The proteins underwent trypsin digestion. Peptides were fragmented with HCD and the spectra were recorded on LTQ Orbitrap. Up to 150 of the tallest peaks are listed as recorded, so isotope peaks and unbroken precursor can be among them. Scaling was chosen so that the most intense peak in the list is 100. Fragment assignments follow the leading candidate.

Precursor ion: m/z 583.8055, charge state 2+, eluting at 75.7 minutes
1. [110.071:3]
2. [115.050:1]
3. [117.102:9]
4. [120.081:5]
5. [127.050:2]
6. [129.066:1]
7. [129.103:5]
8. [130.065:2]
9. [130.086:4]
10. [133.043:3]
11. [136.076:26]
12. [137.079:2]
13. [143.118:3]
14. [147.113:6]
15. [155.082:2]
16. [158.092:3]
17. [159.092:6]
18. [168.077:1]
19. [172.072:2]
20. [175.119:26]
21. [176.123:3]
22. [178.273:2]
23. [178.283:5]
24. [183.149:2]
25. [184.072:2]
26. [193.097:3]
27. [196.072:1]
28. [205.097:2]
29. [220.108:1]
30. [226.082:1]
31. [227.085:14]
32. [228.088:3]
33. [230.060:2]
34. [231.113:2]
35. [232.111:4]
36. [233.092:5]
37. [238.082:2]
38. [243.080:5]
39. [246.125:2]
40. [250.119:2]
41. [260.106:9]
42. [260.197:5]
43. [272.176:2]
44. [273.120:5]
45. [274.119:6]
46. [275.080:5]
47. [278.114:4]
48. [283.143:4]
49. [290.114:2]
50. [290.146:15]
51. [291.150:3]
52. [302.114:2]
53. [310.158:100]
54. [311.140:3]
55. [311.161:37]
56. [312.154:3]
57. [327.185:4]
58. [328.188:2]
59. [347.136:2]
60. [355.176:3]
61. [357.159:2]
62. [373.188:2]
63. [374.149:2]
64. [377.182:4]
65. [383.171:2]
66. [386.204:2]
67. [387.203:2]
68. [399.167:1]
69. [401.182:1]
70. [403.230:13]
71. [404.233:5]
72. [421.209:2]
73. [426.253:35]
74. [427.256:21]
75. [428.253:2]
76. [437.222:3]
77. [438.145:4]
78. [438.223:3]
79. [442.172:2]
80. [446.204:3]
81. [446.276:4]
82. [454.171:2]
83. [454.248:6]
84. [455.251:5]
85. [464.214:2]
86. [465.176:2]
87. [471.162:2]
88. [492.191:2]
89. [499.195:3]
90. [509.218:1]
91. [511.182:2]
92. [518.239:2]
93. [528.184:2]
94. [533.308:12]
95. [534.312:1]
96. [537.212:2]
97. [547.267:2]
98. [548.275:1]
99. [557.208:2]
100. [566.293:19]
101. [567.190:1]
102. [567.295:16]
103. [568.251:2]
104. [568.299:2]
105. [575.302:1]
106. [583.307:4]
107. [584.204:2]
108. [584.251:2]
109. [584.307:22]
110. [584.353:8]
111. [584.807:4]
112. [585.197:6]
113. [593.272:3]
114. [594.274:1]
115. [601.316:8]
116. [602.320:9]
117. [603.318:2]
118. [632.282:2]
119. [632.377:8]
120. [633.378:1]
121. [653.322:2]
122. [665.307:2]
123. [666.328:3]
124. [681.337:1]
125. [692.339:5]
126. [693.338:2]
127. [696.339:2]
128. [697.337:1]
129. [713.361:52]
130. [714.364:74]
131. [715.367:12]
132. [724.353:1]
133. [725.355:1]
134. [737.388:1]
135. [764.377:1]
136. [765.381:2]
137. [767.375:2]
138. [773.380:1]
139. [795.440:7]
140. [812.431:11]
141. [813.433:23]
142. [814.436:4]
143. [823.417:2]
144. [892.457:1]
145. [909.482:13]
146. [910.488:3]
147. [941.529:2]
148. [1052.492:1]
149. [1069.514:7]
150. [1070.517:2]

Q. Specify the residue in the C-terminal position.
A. Arginine, symbol R.

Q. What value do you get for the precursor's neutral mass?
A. That works out to 1165.596 Da: (m/z − 1.00728) × 2.

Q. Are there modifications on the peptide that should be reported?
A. The answer is yes: biotinylation on K1.

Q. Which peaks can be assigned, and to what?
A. 120.081: immonium F | 136.076: immonium Y | 137.079: immonium Y isotope | 158.092: y1-NH3 | 175.119: y1 | 176.123: y1 isotope | 273.120: y2-NH3 | 290.146: y2 | 291.150: y2 isotope | 327.185: a1 | 328.188: a1 isotope | 386.204: y3-NH3 | 403.230: y3 | 404.233: y3 isotope | 426.253: a2 | 427.256: a2 isotope | 437.222: b2-NH3 | 454.248: b2 | 566.293: y4 | 601.316: b3 | 696.339: y5-NH3 | 697.337: y5-NH3 isotope | 713.361: y5 | 764.377: b4 | 812.431: y6

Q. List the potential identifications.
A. K(+226.08)VFYIDR - probable, 90%